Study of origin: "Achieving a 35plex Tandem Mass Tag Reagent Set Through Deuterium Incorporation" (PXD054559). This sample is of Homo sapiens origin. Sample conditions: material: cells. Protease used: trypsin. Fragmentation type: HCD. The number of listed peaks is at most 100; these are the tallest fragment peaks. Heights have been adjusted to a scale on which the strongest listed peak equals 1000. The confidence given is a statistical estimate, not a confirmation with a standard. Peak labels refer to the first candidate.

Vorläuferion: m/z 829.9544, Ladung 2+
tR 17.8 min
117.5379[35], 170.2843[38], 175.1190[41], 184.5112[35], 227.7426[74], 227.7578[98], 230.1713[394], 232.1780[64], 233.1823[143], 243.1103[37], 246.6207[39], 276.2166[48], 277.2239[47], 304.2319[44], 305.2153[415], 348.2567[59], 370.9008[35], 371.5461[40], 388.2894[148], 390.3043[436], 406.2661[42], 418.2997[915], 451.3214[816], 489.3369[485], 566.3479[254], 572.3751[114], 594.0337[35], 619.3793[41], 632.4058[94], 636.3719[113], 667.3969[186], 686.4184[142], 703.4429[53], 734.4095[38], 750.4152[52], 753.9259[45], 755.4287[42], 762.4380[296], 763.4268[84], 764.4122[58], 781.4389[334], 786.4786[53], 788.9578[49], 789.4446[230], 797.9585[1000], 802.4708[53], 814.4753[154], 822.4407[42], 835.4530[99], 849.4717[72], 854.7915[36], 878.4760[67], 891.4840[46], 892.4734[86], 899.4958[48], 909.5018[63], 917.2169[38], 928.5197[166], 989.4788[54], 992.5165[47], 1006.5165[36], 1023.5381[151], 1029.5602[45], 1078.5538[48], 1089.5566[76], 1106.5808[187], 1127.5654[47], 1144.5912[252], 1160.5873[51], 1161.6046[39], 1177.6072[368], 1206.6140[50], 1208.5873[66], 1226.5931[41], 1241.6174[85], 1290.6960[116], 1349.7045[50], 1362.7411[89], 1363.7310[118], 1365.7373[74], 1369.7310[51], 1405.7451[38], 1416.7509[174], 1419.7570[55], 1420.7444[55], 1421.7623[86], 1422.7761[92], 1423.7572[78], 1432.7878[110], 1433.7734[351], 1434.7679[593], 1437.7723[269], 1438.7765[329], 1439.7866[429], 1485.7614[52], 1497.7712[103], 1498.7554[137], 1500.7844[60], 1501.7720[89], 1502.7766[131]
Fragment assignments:
451.3214  y(1)
566.3479  y(2)
667.3969  y(3)
781.4389  y(4)
909.5018  y(5)
1023.5381  y(6)
1241.6174  y(8)
418.2997  b(1)
489.3369  b(2)
636.3719  b(3)
750.4152  b(4)
878.4760  b(5)
992.5165  b(6)
1208.5873  b(8)
763.4268  y(4)-H2O
764.4122  y(4)-NH3
891.4840  y(5)-H2O
892.4734  y(5)-NH3
1006.5165  y(6)-NH3
1106.5808  y(7)-CH4SO
572.3751  b(3)-CH4SO
686.4184  b(4)-CH4SO
814.4753  b(5)-CH4SO
928.5197  b(6)-CH4SO
1029.5602  b(7)-CH4SO
1144.5912  b(8)-CH4SO
390.3043  a(1)
797.9585  precursor-CH4SO(2+)
305.2153  tag ion
First choice: (+304.21)-LAM(+15.99)NQNTDK(+304.21)
P(correct): 0.99
Modifications: a TMTpro tag on the N-terminus, oxidation on M3 and a TMTpro tag on K9
Chemical formula: C57[13C]14H121N15[15N]4O23S
Calculated monoisotopic mass: 1657.8955 Da
Error: -0.7 ppm
Explained intensity: 48%
Protein's organism: Homo sapiens
Observed mass: 1657.894 Da
Order not shown by the fragments: none